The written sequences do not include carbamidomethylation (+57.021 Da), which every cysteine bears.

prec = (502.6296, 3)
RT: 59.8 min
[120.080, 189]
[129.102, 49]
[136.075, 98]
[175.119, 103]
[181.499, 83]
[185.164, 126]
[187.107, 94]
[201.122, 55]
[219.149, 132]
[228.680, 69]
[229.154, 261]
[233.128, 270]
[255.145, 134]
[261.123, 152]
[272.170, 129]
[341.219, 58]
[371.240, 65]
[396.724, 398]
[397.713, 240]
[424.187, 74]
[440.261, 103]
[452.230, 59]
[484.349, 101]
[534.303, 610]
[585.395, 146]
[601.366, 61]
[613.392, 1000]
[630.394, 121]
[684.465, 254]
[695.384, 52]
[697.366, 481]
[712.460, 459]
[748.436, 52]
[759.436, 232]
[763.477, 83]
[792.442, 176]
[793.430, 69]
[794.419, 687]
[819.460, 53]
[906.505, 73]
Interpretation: IK[Trimethyl]TVEVPYYVPR
Match confidence: 0.85
Mods: trimethylation on K2
Elemental formula: C73H116N16O18
Precursor mass error: +1.1 ppm
Share of listed intensity explained: 66%
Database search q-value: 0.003
Protein's organism: Toxoplasma gondii
Observed mass: 1504.867 Da
Residues the ladder does not order: I1-V4
Annotation:
136.075  imm Y
175.119  y1
201.122  int. TV
233.128  int. PY-CO
255.145  y2-NH3
261.123  int. PY
272.170  y2
371.240  y3
397.713  y6(2+)
424.187  int. PYY
484.349  b4
534.303  y4
585.395  a5
613.392  b5
684.465  a6
697.366  y5
712.460  b6
794.419  y6

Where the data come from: The sample was sourced from Toxoplasma gondii ME49. Sample details: strain: ME49; extract: in-gel tryptic digest. Protease: trypsin. Spectra from Orbitrap Eclipse.